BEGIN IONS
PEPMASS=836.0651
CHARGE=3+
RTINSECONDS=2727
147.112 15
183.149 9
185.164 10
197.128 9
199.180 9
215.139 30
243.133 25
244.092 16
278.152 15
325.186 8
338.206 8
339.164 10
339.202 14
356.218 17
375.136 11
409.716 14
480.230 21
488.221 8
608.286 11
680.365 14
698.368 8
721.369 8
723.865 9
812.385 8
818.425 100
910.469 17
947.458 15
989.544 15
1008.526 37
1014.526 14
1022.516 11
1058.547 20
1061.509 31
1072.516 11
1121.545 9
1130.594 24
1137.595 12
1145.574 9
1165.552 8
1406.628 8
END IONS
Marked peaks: y7 = 818.43, y9 = 1061.51, a2 = 215.14, b2 = 243.13, y4 = 480.23, b3 = 356.22, NE internal = 244.09, y1 = 147.11, y2 = 278.15, y8 = 947.46, y7^2 = 409.72, PLQ internal = 339.20, b6-H2O = 680.37, NEM internal = 375.14, y5 = 608.29, y6 = 721.37, y12 = 1406.63, b6 = 698.37, b7-NH3 = 812.39, b3-H2O = 338.21
Top candidate: ELLVNEMLGTTDENEPLQAMMK - 0.99
Modified residues: none | Explained intensity: 60% | Backbone bonds with an ion: 12 of 21 | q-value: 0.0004 | Residues the ladder does not order: E1-L2, V4-E6, M7-T10, T11-E13, A19-M20

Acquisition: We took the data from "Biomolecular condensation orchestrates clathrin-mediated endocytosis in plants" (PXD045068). The specimen is from Arabidopsis thaliana. The sample: strain: PSB-D; material: cell suspension culture. Peptides were produced with trypsin as the protease. Instrument = Q Exactive.